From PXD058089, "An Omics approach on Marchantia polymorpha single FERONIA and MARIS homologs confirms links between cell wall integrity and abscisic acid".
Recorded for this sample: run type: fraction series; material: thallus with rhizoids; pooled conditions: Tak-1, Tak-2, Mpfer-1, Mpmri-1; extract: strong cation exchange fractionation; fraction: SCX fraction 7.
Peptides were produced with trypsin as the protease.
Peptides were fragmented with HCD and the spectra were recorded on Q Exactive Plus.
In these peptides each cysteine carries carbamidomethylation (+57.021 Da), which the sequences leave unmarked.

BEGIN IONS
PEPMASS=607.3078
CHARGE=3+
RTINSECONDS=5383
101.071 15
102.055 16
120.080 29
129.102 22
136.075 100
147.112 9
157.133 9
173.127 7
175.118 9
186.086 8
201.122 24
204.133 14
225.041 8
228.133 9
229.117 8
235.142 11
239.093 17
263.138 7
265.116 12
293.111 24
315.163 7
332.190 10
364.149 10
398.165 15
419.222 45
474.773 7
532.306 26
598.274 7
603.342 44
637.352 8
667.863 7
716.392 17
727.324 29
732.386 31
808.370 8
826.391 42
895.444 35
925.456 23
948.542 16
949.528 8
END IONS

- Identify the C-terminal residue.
  K (lysine).

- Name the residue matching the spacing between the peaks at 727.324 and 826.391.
  Gap of 99.067 observed, consistent with residue mass 99.068 for valine (V).

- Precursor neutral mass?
  By the relation M = (m/z − 1.00728) × 3, M is 1818.902 Da.

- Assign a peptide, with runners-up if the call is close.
  SPGQDIEVVYEAISQGK (0.99)

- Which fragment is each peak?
  - Q immonium, 101.071
- E immonium, 102.055
- y1-H2O, 129.102
- Y immonium, 136.075
- y1, 147.112
- internal IS-CO, 173.127
- internal GQ, 186.086
- internal IS, 201.122
- y2, 204.133
- internal DI, 229.117
- internal VY-CO, 235.142
- internal VY, 263.138
- internal YE-CO, 265.116
- internal YE, 293.111
- y3-NH3, 315.163
- y3, 332.190
- internal YEA, 364.149
- internal PGQD, 398.165
- y4, 419.222
- y5, 532.306
- b6, 598.274
- y6, 603.342
- b7, 727.324
- y7, 732.386
- b8-H2O, 808.370
- b8, 826.391
- y8, 895.444
- b9, 925.456